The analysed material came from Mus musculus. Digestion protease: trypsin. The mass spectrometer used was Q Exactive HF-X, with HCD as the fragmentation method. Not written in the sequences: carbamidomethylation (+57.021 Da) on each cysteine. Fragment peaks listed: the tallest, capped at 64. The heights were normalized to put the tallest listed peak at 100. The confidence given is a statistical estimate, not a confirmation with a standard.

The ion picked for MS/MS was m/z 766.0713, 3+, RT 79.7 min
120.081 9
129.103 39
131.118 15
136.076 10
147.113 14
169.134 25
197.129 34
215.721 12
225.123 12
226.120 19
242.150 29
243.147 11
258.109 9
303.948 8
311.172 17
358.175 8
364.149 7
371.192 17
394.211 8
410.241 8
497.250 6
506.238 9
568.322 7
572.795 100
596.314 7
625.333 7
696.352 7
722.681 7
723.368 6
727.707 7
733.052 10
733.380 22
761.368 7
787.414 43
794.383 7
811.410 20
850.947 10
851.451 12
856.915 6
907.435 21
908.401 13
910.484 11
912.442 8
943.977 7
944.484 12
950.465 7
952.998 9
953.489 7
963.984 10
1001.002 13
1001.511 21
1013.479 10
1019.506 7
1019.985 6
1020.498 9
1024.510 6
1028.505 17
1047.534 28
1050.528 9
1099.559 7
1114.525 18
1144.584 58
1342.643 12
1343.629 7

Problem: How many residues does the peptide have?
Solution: The peptide is 21 residues long.

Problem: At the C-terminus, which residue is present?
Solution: Lysine [K].

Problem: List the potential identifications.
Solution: VPVNWSQVNKPPYPALGGNMK, probability 99%

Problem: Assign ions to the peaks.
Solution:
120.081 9 n/a
129.103 39 y(1)-H2O
131.118 15 n/a
136.076 10 Imm-Y
147.113 14 y(1)
169.134 25 a(2)
197.129 34 b(2)
215.721 12 n/a
225.123 12 n/a
226.120 19 n/a
242.150 29 n/a
243.147 11 internal NK
258.109 9 n/a
303.948 8 n/a
311.172 17 internal PVN
358.175 8 internal PPY
364.149 7 n/a
371.192 17 n/a
394.211 8 y(8) 2+
410.241 8 b(4)
497.250 6 internal PVNW
506.238 9 y(5)
568.322 7 a(5)
572.795 100 y(11) 2+
596.314 7 b(5)
625.333 7 b(11) 2+
696.352 7 n/a
722.681 7 n/a
723.368 6 n/a
727.707 7 n/a
733.052 10 n/a
733.380 22 n/a
761.368 7 n/a
787.414 43 y(8)
794.383 7 b(7)-NH3
811.410 20 b(7)
850.947 10 y(16) 2+
851.451 12 y(16) 2+ iso1
856.915 6 n/a
907.435 21 n/a
908.401 13 n/a
910.484 11 b(8)
912.442 8 n/a
943.977 7 y(17) 2+
944.484 12 b(18)-NH3 2+
950.465 7 y(9)
952.998 9 b(18) 2+
953.489 7 n/a
963.984 10 n/a
1001.002 13 y(18) 2+
1001.511 21 b(19)-NH3 2+
1013.479 10 n/a
1019.506 7 n/a
1019.985 6 n/a
1020.498 9 n/a
1024.510 6 b(9)
1028.505 17 n/a
1047.534 28 y(10)
1050.528 9 y(19) 2+
1099.559 7 n/a
1114.525 18 n/a
1144.584 58 y(11)
1342.643 12 n/a
1343.629 7 n/a
Likely interfering peptide: IQEITEQLDITTSEYEKEK (3+), giving b(2) 242.150, b(3) 371.192, y(8) 1013.479, y(9) 1114.525, y(11) 1342.643